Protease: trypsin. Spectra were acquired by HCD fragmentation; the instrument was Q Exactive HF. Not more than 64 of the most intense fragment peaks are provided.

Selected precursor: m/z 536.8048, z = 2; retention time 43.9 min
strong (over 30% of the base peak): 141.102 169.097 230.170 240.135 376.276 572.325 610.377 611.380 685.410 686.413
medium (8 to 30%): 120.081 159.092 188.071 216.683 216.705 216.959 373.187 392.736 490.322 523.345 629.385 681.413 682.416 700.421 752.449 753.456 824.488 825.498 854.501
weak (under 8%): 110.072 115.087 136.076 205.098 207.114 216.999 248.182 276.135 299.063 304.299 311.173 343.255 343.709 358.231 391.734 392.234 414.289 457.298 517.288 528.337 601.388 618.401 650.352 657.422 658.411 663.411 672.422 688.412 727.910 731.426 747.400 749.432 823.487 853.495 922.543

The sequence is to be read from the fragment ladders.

Precursor m/z 536.8048 at 2+ works out to 1071.595 Da neutral mass.

With water plus a proton (19.018) as the starting point, the y ladder from the C-terminus reads:
y1 205.098: +186.080 = W
y2 276.135: +71.037 = A
y3 373.187: +97.052 = P
The gap from the last y ion to the whole peptide (MH+) is 699.42, which corresponds to a gap, not read here

b ladder, read from the N-terminal end, beginning with a proton (1.007):
b1 343.255: +342.248 = L/I with the terminal +229.16
b2 414.289: +71.034 = A
b3 528.337: +114.048 = N
b4 629.385: +101.048 = T
b5 700.421: +71.036 = A
Final b -> MH+ less water: 354.17 = a gap, not read here

It matches [TMT6plex]-LANTAPAW, which is 1071.592 Da by calculation. The mass differences alone cannot distinguish L from I.

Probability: 99%
Peak labels:
- 159.092: imm(W)
- 205.098: y1
- 230.170: cleaved tag
- 276.135: y2
- 343.255: b1
- 373.187: y3
- 414.289: b2
- 528.337: b3
- 601.388: a4
- 611.380: b4-H2O
- 629.385: b4
- 672.422: a5
- 682.416: b5-H2O
- 700.421: b5
Another precursor seems to contribute: [TMT6plex]-GAVDIPAAASFK[TMT6plex] (3+), giving b2 358.231, y1 376.276, b3 457.298, y2 523.345, b4 572.325, y3 610.377, y4 681.413, b5 685.410, y5 752.449, y6 823.487, b7 853.495